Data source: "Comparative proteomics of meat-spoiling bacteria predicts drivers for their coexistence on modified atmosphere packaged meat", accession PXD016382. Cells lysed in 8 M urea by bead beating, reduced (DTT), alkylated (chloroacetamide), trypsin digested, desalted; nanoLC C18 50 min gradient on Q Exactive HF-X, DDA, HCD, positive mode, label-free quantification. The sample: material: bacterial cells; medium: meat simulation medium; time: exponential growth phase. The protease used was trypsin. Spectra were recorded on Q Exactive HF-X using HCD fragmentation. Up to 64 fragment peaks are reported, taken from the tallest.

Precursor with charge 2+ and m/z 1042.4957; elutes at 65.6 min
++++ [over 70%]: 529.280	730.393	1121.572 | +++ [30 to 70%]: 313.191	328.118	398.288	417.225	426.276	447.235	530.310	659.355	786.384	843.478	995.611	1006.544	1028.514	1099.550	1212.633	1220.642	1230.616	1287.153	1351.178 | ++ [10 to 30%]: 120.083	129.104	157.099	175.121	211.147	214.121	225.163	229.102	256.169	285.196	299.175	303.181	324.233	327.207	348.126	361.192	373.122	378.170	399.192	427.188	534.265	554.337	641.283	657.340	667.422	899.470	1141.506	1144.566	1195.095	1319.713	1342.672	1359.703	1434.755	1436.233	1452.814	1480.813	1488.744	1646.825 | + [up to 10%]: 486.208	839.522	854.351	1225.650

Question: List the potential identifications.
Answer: MDTFTEFIAEIEQPEQR [confident, 99%]

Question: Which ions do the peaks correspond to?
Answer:
- immonium F, 120.083
- y1+, 175.121
- y2+, 303.181
- b3+, 348.126
- int FTE, 378.170
- y4+, 529.280
- y5+, 657.340
- y6+, 786.384
- b7-H2O+, 854.351
- y7+, 899.470
- y8+, 1028.514
- y9+, 1099.550
- y10+, 1212.633
- y11-NH3+, 1342.672
- y11+, 1359.703
- y12+, 1488.744

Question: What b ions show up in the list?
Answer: b3.